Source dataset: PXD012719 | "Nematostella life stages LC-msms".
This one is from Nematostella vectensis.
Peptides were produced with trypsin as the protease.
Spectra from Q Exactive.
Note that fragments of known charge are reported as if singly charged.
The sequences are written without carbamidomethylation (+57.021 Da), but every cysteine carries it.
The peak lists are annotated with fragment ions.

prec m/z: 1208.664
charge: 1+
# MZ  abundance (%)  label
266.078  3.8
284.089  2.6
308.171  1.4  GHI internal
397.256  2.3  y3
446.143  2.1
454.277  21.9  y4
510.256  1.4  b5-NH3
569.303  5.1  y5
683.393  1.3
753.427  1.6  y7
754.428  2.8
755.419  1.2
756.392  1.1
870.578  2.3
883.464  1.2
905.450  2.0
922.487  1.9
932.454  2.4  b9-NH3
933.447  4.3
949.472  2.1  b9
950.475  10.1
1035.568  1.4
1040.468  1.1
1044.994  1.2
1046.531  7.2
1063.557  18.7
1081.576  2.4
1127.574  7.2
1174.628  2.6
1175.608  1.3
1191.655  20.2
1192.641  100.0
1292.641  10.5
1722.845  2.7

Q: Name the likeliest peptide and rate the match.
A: {"QVVEAIDGHIK": "very high, 99%"}

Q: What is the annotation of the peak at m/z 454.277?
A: The ion y4 gives the peak at m/z 454.277; it corresponds to the last 4 residues (GHIK), charge 1+.

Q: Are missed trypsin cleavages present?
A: None.

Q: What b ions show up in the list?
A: b9.

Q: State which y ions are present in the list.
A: y3, y4, y5 and y7.